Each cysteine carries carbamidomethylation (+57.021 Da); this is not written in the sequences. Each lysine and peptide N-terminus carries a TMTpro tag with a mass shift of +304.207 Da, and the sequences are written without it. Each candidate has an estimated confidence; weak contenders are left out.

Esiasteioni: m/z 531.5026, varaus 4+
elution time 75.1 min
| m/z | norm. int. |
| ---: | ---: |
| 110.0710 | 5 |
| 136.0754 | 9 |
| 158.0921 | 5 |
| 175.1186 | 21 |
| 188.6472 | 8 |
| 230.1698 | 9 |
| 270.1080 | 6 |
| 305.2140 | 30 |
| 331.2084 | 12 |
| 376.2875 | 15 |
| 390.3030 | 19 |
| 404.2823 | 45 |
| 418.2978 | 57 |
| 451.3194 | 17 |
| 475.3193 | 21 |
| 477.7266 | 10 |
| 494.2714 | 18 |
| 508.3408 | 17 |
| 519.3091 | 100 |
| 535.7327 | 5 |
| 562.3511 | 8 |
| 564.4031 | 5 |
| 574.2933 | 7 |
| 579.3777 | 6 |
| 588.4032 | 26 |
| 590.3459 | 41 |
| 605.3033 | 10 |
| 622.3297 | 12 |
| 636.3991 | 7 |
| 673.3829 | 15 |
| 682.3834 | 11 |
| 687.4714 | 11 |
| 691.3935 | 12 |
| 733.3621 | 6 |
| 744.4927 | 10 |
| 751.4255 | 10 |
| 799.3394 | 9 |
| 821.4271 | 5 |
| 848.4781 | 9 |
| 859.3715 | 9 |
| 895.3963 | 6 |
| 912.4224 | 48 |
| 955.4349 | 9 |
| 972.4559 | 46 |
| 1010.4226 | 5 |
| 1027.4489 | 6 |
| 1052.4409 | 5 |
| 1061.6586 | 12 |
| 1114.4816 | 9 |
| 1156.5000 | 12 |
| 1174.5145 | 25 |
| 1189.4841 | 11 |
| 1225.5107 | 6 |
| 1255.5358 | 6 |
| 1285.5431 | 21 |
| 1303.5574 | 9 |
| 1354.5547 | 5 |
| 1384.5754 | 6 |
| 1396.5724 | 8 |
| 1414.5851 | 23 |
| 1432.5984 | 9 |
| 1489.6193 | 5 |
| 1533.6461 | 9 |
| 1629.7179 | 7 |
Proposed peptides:
  VDATEESDLAQQYGVR with a calcium ion in place of two protons (+37.947 Da); the site is not settled (confidence 90%)
Observed mass: 2121.981 Da
Peak identities:
m/z 175.1186: y1
m/z 331.2084: y3
m/z 494.2714: y4
m/z 622.3297: y5
m/z 821.4271: y7
m/z 1174.5145: y10
m/z 1303.5574: y11
m/z 1432.5984: y12
m/z 1533.6461: y13
m/z 404.2823: b1
m/z 519.3091: b2
m/z 590.3459: b3
m/z 691.3935: b4
m/z 1189.4841: b8
m/z 1629.7179: b12
m/z 158.0921: y1-NH3
m/z 605.3033: y5-NH3
m/z 733.3621: y6-NH3
m/z 535.7327: y9-NH3^2+
m/z 1156.5000: y10-H2O
m/z 1285.5431: y11-H2O
m/z 1414.5851: y12-H2O
m/z 673.3829: b4-H2O
m/z 376.2875: a1
m/z 562.3511: a3
m/z 136.0754: immonium Y
m/z 305.2140: cleaved tag

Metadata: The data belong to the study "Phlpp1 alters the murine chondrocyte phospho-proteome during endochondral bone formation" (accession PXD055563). The biological material was derived from Mus musculus. Experimental condition: material: chondrocytes; extract: total protein (unenriched); fraction: 11. Proteolysis was carried out with trypsin. Mass spectrometer: Orbitrap Fusion Lumos.